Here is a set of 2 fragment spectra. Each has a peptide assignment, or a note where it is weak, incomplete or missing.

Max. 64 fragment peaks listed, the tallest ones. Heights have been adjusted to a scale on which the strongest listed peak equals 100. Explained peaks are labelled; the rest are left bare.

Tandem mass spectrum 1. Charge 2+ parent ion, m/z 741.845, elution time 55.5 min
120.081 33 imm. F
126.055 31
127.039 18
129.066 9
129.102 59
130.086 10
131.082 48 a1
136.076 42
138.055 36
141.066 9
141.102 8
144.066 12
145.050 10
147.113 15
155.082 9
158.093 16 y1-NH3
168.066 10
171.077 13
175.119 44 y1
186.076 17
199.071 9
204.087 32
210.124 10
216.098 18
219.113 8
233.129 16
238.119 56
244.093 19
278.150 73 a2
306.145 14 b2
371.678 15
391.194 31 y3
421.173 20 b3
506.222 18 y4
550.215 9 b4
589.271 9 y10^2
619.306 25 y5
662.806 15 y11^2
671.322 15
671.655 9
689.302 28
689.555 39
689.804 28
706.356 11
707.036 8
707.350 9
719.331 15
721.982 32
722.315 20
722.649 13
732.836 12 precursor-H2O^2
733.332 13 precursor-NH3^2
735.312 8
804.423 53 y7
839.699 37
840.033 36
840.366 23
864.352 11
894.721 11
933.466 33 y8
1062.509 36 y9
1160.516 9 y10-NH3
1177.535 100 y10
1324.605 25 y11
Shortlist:
#1 [Carbamidomethyl]-TFDEEGKIDSER | leaning

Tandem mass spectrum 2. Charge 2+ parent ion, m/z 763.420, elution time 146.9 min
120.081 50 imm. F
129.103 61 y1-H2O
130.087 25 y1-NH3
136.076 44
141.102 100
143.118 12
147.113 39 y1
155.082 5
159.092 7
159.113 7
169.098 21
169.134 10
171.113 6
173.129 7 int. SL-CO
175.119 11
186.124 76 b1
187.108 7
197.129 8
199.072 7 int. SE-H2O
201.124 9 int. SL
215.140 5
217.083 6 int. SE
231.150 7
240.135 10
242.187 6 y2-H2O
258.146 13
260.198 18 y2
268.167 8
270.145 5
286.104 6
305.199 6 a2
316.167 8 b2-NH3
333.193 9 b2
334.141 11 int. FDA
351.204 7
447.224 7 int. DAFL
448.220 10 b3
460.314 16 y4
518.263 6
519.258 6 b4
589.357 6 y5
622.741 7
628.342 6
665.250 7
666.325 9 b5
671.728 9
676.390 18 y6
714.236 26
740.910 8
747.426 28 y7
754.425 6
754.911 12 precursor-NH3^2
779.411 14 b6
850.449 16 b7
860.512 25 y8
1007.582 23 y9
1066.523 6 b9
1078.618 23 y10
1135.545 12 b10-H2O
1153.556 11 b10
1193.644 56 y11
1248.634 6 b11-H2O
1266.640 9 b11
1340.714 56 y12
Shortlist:
#1 [Carbamidomethyl]-KFDAFLASESLIK | leaning
#2 K[Carbamidomethyl]FDAFLASESLIK | doubtful

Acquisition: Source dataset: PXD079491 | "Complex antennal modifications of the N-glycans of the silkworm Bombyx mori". Taxon: Bombyx mori. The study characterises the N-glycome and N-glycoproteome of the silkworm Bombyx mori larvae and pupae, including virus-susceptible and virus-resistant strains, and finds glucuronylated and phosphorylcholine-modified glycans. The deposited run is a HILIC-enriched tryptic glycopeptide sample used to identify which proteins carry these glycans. Sample details: extract: HILIC glycopeptide enrichment, trypsin in-solution digest. Enzymatic digestion was performed using trypsin. Instrument = Q Exactive HF; fragmentation = HCD.